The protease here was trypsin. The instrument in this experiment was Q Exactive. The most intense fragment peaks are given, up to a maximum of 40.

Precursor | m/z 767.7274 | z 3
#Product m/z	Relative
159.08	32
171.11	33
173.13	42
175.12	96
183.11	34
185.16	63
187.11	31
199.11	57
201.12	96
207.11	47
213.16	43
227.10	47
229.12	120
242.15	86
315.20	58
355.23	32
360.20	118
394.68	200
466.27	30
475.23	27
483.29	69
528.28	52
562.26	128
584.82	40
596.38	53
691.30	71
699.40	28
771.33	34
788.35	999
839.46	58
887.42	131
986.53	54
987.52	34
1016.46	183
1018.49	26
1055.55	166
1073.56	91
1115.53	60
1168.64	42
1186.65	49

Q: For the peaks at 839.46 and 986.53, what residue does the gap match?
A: The step is 147.07; phenylalanine (F) has residue mass 147.07 and matches it.

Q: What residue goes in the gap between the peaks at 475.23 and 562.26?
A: The residue matching the gap of 87.03 is serine (S), residue mass 87.03.

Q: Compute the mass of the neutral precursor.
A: Subtract 1.00728 from the m/z and multiply the result by 3: 2300.160 Da.

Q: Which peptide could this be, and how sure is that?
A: IGAIQIGDAFSLVEVPESDANR
Posterior probability: 0.99

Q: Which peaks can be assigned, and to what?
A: 788.35 = y7 | 394.68 = y7^2 | 1016.46 = y9 | 1055.55 = b11-18 | 887.42 = y8 | 562.26 = y5 | 229.12 = internal VE | 360.20 = y3 | 175.12 = y1 | 201.12 = internal SL | 1073.56 = b11 | 242.15 = b3 | 691.30 = y6 | 483.29 = b5 | 185.16 = internal LV-28 | 1115.53 = y10 | 839.46 = b9 | 199.11 = internal PE-28 | 986.53 = b10 | 596.38 = b6 | 1186.65 = b12 | 227.10 = internal PE | 213.16 = internal LV | 1168.64 = b12-18 | 173.13 = internal SL-28 | 771.33 = y7-17 | 183.11 = internal SL-18 | 171.11 = b2 | 355.23 = b4 | 466.27 = b5-17 | 475.23 = y4